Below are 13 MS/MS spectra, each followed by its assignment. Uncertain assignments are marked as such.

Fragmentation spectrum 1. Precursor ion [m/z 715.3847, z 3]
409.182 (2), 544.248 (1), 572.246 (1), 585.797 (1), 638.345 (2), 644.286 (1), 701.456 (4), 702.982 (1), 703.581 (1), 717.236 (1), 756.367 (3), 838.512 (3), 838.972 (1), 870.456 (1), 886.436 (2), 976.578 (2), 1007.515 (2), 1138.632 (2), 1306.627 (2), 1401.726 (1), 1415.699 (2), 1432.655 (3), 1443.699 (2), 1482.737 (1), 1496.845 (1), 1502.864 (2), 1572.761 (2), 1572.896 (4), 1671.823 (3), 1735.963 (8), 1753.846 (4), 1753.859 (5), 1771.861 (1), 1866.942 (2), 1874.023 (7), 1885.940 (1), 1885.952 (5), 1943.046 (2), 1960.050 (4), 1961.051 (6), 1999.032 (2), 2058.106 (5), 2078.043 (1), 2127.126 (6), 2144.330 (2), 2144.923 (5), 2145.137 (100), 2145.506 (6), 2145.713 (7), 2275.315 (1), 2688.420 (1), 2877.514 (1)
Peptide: SPSHYALLHYHHGAVTLLK (confidence 99%)
Observed mass: 2143.132 Da
Residues the ladder does not order: S1-P2, S3-H4, A6-L7, Y10-H11, G13-T16, L17-K19
What each peak is:
409.182 b4
544.248 a5
572.246 b5
638.345 y11++
701.456 y7
756.367 b7
838.512 y8
886.436 b16++
1138.632 y10
1306.627 b11
1415.699 a12
1443.699 b12
1572.896 y14
1735.963 y15
1753.859 b16-H2O
1771.861 b16
1866.942 b17-H2O
1960.050 y17
1961.051 y17 M+1

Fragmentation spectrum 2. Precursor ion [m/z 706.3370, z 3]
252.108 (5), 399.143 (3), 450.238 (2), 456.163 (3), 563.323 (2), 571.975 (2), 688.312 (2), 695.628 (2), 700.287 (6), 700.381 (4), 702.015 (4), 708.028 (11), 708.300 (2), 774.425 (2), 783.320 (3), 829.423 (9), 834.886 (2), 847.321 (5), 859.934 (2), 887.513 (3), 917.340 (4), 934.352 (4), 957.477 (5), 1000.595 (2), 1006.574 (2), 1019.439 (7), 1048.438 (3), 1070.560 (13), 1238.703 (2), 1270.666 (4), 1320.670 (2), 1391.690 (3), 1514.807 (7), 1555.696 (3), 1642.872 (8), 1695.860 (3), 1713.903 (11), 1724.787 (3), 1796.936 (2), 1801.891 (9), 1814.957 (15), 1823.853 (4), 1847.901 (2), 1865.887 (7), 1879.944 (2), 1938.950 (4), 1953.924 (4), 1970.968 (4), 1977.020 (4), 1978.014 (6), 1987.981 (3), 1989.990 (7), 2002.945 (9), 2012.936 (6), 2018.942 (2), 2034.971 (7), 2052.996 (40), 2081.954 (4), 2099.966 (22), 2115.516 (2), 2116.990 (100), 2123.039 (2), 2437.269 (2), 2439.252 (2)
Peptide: NHM[Dioxidation]GPFMSILQEHIGVM[Oxidation]K (confidence 55%); or NHMGPFM[Dioxidation]SILQEHIGVM[Oxidation]K (confidence 30%)
Observed mass: 2115.989 Da
What each peak is, assuming the first:
252.108 b2
450.238 y4
563.323 y5
700.381 y6
829.423 y7
847.321 b7
934.352 b8
957.477 y8
1070.560 y9
1270.666 y11
1724.787 b15
1801.891 y16-CH4SO
1823.853 b16
1847.901 y16-H2O
1865.887 y16
1938.950 y17-CH4SO
2002.945 y17
2116.990 parent

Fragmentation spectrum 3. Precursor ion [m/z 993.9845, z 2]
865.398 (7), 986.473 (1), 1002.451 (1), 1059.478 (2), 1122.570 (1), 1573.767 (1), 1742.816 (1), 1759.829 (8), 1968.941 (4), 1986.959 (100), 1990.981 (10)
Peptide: NIWGGSLSLGHPFGATGC[Carbamidomethyl]R (confidence 90%)
Observed mass: 1985.954 Da
Residues the ladder does not order: N1-I2, G4-L9, P12-R19
What each peak is:
865.398 y8
1002.451 y9
1059.478 y10
1122.570 b11
1573.767 y16
1742.816 y17-NH3
1759.829 y17
1986.959 parent

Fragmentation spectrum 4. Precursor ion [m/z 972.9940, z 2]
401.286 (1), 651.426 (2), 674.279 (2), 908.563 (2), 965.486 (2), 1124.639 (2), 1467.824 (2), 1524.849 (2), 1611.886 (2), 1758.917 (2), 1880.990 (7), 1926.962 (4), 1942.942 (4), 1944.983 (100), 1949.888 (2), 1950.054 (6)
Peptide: GEM[Oxidation]SGPVFTDSGIHIILR (confidence 90%)
Observed mass: 1943.973 Da
Residues the ladder does not order: G1-E2, P6-V7, T9-D10, S11-I13, H14-I15, I16-R18
What each peak is:
401.286 y3
651.426 y5
674.279 b7
908.563 y8
1124.639 y10
1467.824 y13
1524.849 y14
1611.886 y15
1758.917 y16
1944.983 parent

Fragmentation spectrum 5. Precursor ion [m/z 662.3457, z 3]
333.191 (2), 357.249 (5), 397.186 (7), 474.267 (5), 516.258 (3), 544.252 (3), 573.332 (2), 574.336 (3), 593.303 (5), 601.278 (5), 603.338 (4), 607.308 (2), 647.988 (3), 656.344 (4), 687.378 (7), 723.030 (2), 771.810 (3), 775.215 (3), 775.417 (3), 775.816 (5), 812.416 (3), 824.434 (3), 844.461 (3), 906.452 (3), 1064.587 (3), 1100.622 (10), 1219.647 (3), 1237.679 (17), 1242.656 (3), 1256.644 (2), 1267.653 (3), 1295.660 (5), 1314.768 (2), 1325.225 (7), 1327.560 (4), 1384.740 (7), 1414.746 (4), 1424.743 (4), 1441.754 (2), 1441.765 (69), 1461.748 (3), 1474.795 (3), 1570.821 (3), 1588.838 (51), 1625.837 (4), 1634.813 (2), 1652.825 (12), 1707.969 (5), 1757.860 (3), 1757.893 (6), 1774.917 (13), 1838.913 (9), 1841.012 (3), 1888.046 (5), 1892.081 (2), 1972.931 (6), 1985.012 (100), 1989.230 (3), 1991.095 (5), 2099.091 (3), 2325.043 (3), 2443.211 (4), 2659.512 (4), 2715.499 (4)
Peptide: [Glu->pyro-Glu]-EVWFGFHQSVRPSLWK (confidence 75%)
Observed mass: 1984.015 Da
What each peak is:
333.191 y2
397.186 b3
516.258 a4
544.252 b4
601.278 b5
656.344 parent-H2O+++
1100.622 y9
1237.679 y10
1384.740 y11
1424.743 y12-NH3
1441.765 y12
1570.821 y13-H2O
1588.838 y13
1634.813 b14-H2O
1652.825 b14
1757.893 y14-NH3
1774.917 y14
1838.913 b15
1985.012 parent

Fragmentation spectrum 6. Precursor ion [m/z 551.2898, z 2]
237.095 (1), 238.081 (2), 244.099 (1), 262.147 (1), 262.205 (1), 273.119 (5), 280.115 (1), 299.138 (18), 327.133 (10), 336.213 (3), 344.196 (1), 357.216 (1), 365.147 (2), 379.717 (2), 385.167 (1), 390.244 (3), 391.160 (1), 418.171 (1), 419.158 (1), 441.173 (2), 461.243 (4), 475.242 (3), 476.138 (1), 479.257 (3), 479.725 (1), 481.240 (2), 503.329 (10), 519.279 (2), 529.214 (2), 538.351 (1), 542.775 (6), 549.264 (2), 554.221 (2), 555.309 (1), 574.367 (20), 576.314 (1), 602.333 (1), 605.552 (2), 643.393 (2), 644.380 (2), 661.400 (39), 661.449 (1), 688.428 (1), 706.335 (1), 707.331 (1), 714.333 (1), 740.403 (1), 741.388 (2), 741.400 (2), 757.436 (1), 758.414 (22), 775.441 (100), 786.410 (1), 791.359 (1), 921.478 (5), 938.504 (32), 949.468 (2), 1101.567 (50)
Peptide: YYNSALKSR (confidence 75%)
Observed mass: 1100.565 Da
What each peak is:
262.147 y2
273.119 internal NSA
299.138 a2
327.133 b2
365.147 internal YNS
379.717 y7-NH3++
390.244 y3
441.173 b3
461.243 y8-NH3++
503.329 y4
542.775 parent-NH3++
574.367 y5
643.393 y6-H2O
644.380 y6-NH3
661.400 y6
757.436 y7-H2O
758.414 y7-NH3
775.441 y7
921.478 y8-NH3
938.504 y8
1101.567 parent

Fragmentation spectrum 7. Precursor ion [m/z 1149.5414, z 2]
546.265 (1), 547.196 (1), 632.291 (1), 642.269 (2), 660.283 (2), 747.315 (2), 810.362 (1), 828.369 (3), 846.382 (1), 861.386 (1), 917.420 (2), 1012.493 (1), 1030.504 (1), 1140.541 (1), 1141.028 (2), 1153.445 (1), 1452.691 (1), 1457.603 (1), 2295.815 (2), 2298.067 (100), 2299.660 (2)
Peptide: SNEDTLSVALPYFWEHFDK (confidence 90%)
Observed mass: 2297.068 Da
Residues the ladder does not order: S1-T5, P11-F13, W14-E15, H16-K19
What each peak is:
546.265 y4
547.196 b5
632.291 a6
642.269 b6-H2O
660.283 b6
747.315 b7
828.369 b8-H2O
846.382 b8
861.386 y6
917.420 b9
1012.493 b10-H2O
1030.504 b10
1140.541 parent-H2O++
1141.028 parent-NH3++
1452.691 y11
2298.067 parent

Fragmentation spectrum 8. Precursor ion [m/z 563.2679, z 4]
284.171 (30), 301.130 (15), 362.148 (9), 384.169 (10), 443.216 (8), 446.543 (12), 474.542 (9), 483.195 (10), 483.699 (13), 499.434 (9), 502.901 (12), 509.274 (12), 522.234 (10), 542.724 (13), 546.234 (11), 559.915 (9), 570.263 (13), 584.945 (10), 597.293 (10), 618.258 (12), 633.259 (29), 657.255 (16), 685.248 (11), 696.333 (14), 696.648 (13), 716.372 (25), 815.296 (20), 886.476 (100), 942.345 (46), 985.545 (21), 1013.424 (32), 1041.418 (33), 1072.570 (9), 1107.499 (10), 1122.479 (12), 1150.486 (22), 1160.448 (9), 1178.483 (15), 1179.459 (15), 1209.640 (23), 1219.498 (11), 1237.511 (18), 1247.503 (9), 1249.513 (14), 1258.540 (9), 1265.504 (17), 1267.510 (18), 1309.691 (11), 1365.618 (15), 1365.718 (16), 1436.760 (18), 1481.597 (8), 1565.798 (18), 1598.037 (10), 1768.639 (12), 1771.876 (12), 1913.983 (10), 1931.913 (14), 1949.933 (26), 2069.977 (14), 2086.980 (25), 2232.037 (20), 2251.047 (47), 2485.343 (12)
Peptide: YHC[Carbamidomethyl]SHEAGVHSVGLTW[Dioxidation]IHK (confidence 85%)
Observed mass: 2249.042 Da
Residues the ladder does not order: S4-H5, T15-I17, H18-K19
What each peak is:
284.171 y2
301.130 b2
474.542 b13+++
570.263 internal TW[Dioxidation]IH
597.293 y16+++
633.259 b11++
657.255 a5
685.248 b5
696.333 y18+++
716.372 y5
886.476 y7
942.345 b8
985.545 y8
1013.424 a9
1041.418 b9
1072.570 y9
1150.486 a10
1160.448 b10-H2O
1178.483 b10
1209.640 y10
1237.511 a11
1247.503 b11-H2O
1265.504 b11
1365.718 y12
1436.760 y13
1565.798 y14
1771.876 y16-H2O
1931.913 y17-H2O
1949.933 y17
2069.977 y18-NH3
2086.980 y18

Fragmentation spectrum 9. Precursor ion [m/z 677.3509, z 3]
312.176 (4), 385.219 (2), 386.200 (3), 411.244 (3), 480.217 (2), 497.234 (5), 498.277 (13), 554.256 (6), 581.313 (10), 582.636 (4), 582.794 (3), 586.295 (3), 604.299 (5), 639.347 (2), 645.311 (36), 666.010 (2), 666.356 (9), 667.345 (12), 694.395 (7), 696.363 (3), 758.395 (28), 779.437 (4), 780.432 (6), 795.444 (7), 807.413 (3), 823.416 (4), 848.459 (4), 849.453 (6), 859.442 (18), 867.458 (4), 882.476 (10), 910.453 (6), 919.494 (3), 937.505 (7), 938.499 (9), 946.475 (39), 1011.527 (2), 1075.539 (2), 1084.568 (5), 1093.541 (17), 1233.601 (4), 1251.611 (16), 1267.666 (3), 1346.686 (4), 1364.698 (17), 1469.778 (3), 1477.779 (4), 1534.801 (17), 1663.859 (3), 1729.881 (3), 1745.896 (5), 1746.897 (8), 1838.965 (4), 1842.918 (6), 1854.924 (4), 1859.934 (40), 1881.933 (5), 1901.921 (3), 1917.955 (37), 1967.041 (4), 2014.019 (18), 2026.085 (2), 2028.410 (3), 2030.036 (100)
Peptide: LGNT[Dehydrated]QGIISAFSTIM[Oxidation]SVHR (confidence 60%)
Observed mass: 2029.031 Da
What each peak is:
312.176 y2
411.244 y3
498.277 y4
581.313 y5-CH4SO
582.636 y16+++
582.794 y10++
645.311 y5
666.356 b7
694.395 y6-CH4SO
758.395 y6
779.437 b8
795.444 y7-CH4SO
823.416 y15-NH3++
848.459 b9-H2O
859.442 y7
882.476 y8-CH4SO
919.494 b10-H2O
937.505 b10
946.475 y8
1075.539 y9-H2O
1084.568 b11
1093.541 y9
1233.601 y11-H2O
1251.611 y11
1346.686 y12-H2O
1364.698 y12
1477.779 y13
1534.801 y14
1745.896 y16
1746.897 y16 M+1
1842.918 y17-NH3
1859.934 y17
2030.036 parent

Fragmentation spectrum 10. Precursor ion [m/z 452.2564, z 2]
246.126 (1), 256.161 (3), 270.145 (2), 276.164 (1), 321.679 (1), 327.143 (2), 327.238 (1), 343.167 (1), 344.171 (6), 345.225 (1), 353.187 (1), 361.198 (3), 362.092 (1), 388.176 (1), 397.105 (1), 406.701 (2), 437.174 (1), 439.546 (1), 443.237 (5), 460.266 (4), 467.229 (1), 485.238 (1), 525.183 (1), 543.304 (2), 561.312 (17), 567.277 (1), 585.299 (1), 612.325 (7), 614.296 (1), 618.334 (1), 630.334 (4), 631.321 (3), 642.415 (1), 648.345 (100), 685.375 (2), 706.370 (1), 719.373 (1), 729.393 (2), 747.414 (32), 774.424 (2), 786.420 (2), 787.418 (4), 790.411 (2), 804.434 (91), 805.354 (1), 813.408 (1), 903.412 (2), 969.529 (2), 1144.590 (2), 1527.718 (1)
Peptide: VGVSTVWR (confidence 99%)
Observed mass: 902.498 Da
Residues the ladder does not order: none
What each peak is:
344.171 y2-NH3
361.198 y2
443.237 y3-NH3
460.266 y3
543.304 y4-H2O
561.312 y4
630.334 y5-H2O
631.321 y5-NH3
648.345 y5
729.393 b7
747.414 y6
786.420 y7-H2O
804.434 y7

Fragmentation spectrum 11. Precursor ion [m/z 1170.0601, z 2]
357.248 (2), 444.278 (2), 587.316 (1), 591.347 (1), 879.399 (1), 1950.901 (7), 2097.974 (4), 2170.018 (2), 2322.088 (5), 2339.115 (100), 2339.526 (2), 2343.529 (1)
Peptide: GIAFPTSISVNNC[Carbamidomethyl]VC[Trioxidation]HFSPLK (confidence 40%)
Observed mass: 2338.106 Da
What each peak is:
357.248 y3
444.278 y4
587.316 b6
591.347 y5
879.399 y7
1950.901 y17
2097.974 y18
2339.115 parent

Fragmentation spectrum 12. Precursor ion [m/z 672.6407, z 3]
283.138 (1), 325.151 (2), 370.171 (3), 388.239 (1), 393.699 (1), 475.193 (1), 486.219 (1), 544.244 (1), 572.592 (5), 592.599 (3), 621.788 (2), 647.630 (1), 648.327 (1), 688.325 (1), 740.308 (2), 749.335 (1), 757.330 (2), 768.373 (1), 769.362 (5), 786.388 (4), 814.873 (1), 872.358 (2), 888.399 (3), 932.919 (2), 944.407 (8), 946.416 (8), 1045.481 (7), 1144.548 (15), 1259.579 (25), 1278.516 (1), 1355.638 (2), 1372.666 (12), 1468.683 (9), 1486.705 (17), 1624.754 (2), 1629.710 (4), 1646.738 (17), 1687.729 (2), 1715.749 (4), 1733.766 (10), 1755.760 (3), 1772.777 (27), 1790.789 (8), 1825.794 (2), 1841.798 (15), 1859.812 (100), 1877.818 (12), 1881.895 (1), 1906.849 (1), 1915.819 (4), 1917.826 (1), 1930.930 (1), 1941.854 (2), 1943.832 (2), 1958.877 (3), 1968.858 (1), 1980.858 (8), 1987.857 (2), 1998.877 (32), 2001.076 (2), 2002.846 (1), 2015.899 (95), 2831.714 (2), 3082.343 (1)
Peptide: GVS[Dehydrated]GSC[Carbamidomethyl]NIDVVC[Carbamidomethyl]PEGDGRR (confidence 60%); or GVSGS[Dehydrated]C[Carbamidomethyl]NIDVVC[Carbamidomethyl]PEGDGRR (confidence 20%)
Observed mass: 2014.900 Da
What each peak is, assuming the first:
283.138 b4
370.171 b5
388.239 y3
393.699 y7++
475.193 internal SC[Carbamidomethyl]NI
740.308 b8-NH3
757.330 b8
768.373 y7-H2O
769.362 y7-NH3
786.388 y7
814.873 y14-H2O++
872.358 b9
946.416 y8
1045.481 y9
1144.548 y10
1259.579 y11
1355.638 y12-NH3
1372.666 y12
1468.683 y13-H2O
1486.705 y13
1629.710 y14-NH3
1646.738 y14
1715.749 y15-H2O
1733.766 y15
1772.777 y16-H2O
1790.789 y16
1841.798 b18
1859.812 y17
1941.854 y18-NH3
1958.877 y18
2015.899 parent

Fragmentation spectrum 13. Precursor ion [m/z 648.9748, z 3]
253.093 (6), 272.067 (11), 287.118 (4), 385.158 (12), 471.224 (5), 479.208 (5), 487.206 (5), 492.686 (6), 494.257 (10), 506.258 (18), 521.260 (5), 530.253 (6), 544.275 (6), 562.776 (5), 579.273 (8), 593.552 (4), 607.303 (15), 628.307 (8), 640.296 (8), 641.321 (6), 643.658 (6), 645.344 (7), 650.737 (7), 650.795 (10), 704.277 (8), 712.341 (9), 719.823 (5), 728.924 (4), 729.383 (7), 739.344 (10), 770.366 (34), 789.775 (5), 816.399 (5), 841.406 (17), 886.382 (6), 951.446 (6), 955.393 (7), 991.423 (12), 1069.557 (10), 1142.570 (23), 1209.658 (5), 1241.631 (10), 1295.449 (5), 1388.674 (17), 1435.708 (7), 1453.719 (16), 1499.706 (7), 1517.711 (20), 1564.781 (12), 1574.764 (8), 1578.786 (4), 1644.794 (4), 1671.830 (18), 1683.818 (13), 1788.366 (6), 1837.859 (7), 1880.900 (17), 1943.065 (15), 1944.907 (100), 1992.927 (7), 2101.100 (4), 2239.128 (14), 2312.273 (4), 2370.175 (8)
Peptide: AT[Dehydrated]C[Carbamidomethyl]IEM[Oxidation]VTSLAYTHHGR (confidence 60%); or ATC[Carbamidomethyl]IE[Dehydrated]M[Oxidation]VTSLAYTHHGR (confidence 25%)
Observed mass: 1943.903 Da
What each peak is, assuming the first:
287.118 a3
506.258 y4
521.260 y9++
544.275 y14+++
562.776 y10-H2O++
607.303 y5
704.277 b6
739.344 b7-CH4SO
770.366 y6
841.406 y7
886.382 b8-H2O
991.423 b9
1142.570 y10
1241.631 y11
1388.674 y12
1453.719 y13-CH4SO
1499.706 y13-H2O
1517.711 y13
1944.907 parent

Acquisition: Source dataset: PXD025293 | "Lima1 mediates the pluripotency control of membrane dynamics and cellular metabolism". Organism of origin: Mus musculus. The study examines the role of Lima1 in mouse embryos and pluripotent stem cells, including its control by the naive pluripotency circuit and its function in membrane blebbing and mitochondrial energetics. This proteomics dataset identifies potential Lima1 interactors by proximity-dependent biotinylation followed by enrichment of biotinylated peptides. Protein cleavage by trypsin. Note that the instrument was timsTOF Pro. The peak lists were processed by MaxQuant, which moves fragments of known charge to their 1+ m/z.